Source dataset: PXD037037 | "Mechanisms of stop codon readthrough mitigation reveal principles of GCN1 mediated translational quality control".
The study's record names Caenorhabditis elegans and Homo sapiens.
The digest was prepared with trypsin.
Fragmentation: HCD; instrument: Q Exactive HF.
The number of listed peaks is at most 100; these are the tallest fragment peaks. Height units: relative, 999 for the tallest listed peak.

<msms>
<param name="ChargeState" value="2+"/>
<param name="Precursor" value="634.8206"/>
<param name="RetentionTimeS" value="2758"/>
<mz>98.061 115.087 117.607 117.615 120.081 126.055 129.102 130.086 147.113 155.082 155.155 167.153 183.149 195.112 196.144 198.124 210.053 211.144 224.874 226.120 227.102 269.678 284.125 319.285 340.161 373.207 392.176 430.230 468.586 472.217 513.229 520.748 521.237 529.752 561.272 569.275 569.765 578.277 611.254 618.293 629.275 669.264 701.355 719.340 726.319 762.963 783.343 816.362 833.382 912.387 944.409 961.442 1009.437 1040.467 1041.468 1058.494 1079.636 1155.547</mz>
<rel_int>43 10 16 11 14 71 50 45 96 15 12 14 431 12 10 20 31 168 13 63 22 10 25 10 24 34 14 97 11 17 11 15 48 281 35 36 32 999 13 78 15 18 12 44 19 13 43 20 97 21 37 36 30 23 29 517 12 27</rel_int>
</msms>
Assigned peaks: 147.113 is y1 +K, 373.207 is y3 +PE, 430.230 is y4 +G, 561.272 is y5 +M, 618.293 is y6 +G, 719.340 is y7 +T, 833.382 is y8 +N, 961.442 is y9 +Q, 1058.494 is y10 +P, 529.752 is y10^2, 1155.547 is y11 +P, 578.277 is y11^2, 211.144 is b2 +LP, 129.102 is y1-H2O, 130.086 is y1-NH3, 816.362 is y8-NH3, 944.409 is y9-NH3, 472.217 is y9-H2O^2, 1041.468 is y10-NH3, 520.748 is y10-H2O^2, 521.237 is y10-NH3^2, 569.275 is y11-H2O^2, 569.765 is y11-NH3^2, 183.149 is a2, 155.082 is int GP, 195.112 is int PP, 198.124 is int PQ-CO, 226.120 is int PQ, 227.102 is int PE, 284.125 is int GPE, 340.161 is int PQN, 629.275 is int PQNTGM
ID: LPPQNTGMGPEK [99%]
Molecular formula: C54H89N15O18S
Calculated mass: 1267.6231 Da
Error: +2.8 ppm
Cleavages seen: 10 of 11
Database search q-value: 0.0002
Protein's organism: Caenorhabditis elegans
Observed mass: 1267.627 Da